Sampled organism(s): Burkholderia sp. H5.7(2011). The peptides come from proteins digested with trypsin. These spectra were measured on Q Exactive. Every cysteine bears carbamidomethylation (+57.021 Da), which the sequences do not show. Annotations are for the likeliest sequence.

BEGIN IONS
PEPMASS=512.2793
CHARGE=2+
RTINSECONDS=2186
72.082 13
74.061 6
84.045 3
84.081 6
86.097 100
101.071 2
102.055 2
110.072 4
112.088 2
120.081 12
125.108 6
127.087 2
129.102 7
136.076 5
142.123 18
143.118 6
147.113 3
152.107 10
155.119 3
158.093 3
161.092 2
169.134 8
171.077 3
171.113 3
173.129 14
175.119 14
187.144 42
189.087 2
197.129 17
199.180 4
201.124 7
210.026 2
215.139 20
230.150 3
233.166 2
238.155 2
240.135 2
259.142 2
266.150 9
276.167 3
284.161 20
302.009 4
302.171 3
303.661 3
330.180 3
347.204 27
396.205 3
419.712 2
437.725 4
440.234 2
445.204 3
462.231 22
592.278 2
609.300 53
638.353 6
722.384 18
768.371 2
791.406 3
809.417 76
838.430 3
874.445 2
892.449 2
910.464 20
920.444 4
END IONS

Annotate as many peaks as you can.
[(86.097, "immonium L/I"), (809.417, "y(7)"), (609.300, "y(5)"), (187.144, "a(2)"), (347.204, "y(3)"), (462.231, "y(4)"), (910.464, "y(8)"), (215.139, "b(2)"), (284.161, "b(3)-H2O"), (722.384, "y(6)"), (197.129, "b(2)-H2O"), (173.129, "internal-SL-CO"), (175.119, "y(1)"), (120.081, "immonium F"), (201.124, "internal-SL"), (74.061, "immonium T"), (396.205, "y(7)-H2O++"), (791.406, "y(7)-H2O"), (276.167, "y(2)"), (330.180, "y(3)-NH3"), (171.077, "internal-TS-H2O"), (445.204, "y(4)-NH3"), (302.171, "b(3)"), (158.093, "y(1)-NH3"), (892.449, "y(8)-H2O"), (161.092, "internal-TS-CO"), (592.278, "y(5)-NH3"), (259.142, "y(2)-NH3"), (189.087, "internal-TS"), (112.088, "immonium R-NH3")]

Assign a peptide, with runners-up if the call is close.
- LTSLFDATR (99%)

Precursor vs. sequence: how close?
From the calculated m/z, 512.2771, an error of +4.3 ppm follows.

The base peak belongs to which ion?
The ion at m/z 86.097 is immonium L/I, corresponding to the immonium ion of leucine or isoleucine.